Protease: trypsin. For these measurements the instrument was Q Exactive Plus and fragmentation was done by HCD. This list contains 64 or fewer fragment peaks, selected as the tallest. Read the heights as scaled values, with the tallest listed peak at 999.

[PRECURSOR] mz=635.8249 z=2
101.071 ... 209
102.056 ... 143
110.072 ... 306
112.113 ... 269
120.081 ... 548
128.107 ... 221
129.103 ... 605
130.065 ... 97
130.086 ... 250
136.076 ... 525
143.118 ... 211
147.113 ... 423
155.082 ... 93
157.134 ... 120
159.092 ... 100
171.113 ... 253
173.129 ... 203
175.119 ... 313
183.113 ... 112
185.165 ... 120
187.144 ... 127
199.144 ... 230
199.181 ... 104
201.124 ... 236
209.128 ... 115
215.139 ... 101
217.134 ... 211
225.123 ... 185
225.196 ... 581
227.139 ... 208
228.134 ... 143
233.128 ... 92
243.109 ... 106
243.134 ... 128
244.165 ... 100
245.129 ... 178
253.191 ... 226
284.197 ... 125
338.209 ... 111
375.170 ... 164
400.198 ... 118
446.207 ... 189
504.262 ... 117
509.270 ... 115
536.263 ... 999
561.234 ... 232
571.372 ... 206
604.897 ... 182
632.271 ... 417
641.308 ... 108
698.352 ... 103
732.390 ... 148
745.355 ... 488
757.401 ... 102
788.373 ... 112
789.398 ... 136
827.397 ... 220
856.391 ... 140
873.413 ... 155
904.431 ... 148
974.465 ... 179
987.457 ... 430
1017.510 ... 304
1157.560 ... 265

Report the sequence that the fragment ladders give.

The 2+ precursor ion, m/z 635.8249, has neutral mass 1269.635 Da.

Reading from the C-terminal end, the y series starts at water plus a proton (19.018):
y1 147.113: +128.095 = K
y2 375.170: +228.057 = C(+125.05)
y3 446.207: +71.037 = A
y4 561.234: +115.027 = D
y5 632.271: +71.037 = A
y6 745.355: +113.084 = L/I
y7 873.413: +128.058 = Q
y8 987.457: +114.044 = N
y10 1157.560: +170.103 = tentatively A + V, or G + L/I, order unknown
Gap between the last y ion and the whole peptide (MH+): 113.08 = L/I

Stepping through the b ions from the N-terminus, beginning from a proton (1.007):
b2 171.113: +170.106 = tentatively A + V, or G + L/I, order unknown
b3 284.197: +113.084 = L/I

Joining the ladders at b 171.113 and y 1157.560: 57.02 = G

The match is the peptide LGLNQLADAC(nem)K. Its calculated mass is 1269.639 Da. These steps cannot tell L from I.

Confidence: very high, 99%
Assigned peaks: 147.113 (y1), 375.170 (y2), 446.207 (y3), 561.234 (y4), 632.271 (y5), 745.355 (y6), 873.413 (y7), 987.457 (y8), 1157.560 (y10), 171.113 (b2), 284.197 (b3), 129.103 (y1-H2O), 130.086 (y1-NH3), 856.391 (y7-NH3), 509.270 (b5-NH3), 143.118 (a2), 101.071 (imm. Q)